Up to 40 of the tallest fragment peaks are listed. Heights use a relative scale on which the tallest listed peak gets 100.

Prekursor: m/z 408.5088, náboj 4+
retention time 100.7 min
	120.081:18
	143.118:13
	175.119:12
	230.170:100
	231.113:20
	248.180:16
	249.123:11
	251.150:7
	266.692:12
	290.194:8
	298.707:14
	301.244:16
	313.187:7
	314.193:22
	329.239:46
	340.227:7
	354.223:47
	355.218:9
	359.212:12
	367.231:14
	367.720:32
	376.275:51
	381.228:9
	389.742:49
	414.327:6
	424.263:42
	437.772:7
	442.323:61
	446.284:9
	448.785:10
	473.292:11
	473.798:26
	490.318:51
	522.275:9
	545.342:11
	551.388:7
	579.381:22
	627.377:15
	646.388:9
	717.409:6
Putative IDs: {"(tmt)-VLHQALLHNK(tmt)": 0.99}
Chemical formula: C69[13C]8H129N19[15N]2O17; Theoretical neutral mass: 1630.0084 Da; Precursor error: -1.4 ppm; Matched intensity: 65%; Bonds covered: 9 of 9; Neutral mass: 1630.006 Da; Order not fixed by the main ion series: none
Annotated peaks:
230.170,tag ion
251.150,internal LH
290.194,b3++
301.244,a1
313.187,internal QAL
314.193,y3++
329.239,b1
354.223,b4++
376.275,y1
381.228,b5-NH3++
389.742,b5++
414.327,a2
437.772,b6-NH3++
442.323,b2
446.284,b6++
473.292,y2-NH3
490.318,y2
551.388,a3
579.381,b3
627.377,y3

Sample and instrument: The analysed material came from Homo sapiens. Sample details: material: lung tissue; clinical group: never-smoker lung adenocarcinoma without EGFR or ALK alteration; extract: tryptic peptides, high-pH reversed-phase fraction, global proteome; fraction: 1. The protease here was trypsin. How were the spectra acquired? On Q Exactive, using HCD.